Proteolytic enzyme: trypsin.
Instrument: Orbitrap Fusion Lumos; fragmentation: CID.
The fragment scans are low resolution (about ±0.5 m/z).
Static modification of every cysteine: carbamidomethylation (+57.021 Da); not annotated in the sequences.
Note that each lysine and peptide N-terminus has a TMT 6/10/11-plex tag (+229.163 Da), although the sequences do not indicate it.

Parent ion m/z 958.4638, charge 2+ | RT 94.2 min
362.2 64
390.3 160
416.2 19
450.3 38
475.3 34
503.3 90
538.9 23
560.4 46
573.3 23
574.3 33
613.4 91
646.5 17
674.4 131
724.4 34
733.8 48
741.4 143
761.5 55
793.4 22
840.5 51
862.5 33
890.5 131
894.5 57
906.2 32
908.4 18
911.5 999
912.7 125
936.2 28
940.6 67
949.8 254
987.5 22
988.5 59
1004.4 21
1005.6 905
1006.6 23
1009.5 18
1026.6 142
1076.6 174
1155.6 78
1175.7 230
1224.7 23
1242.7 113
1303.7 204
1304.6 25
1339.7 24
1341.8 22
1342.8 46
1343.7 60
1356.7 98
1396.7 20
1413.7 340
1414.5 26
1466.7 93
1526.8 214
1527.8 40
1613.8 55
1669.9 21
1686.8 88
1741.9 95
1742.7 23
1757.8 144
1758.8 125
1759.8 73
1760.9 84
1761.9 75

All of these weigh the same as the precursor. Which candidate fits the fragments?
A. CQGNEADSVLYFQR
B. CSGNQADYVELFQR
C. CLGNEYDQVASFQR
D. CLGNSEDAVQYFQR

Choose D, CLGNSEDAVQYFQR. Ion matches (b and y): 11 for A, 7 for B, 13 for C and 24 for D.

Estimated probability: 0.99
Ion assignments: 362.2 a(1), 390.3 b(1), 450.3 y(3), 475.3 a(2), 503.3 b(2), 560.4 b(3), 613.4 y(4), 646.5 a(4), 674.4 b(4), 724.4 y(5)-NH3, 741.4 y(5), 761.5 b(5), 840.5 y(6), 862.5 a(6), 890.5 b(6), 894.5 y(7)-NH3, 911.5 y(7), 912.7 y(7) iso1, 949.8 precursor-H2O²⁺, 987.5 b(7)-H2O, 988.5 b(7)-NH3, 1005.6 b(7), 1006.6 b(7) iso1, 1009.5 y(8)-NH3, 1026.6 y(8), 1076.6 b(8), 1155.6 y(9), 1175.7 b(9), 1224.7 y(10)-H2O, 1242.7 y(10), 1303.7 b(10), 1304.6 b(10) iso1, 1339.7 y(11)-NH3, 1356.7 y(11), 1396.7 y(12)-NH3, 1413.7 y(12), 1414.5 y(12) iso1, 1466.7 b(11), 1526.8 y(13), 1527.8 y(13) iso1, 1613.8 b(12), 1741.9 b(13), 1742.7 b(13) iso1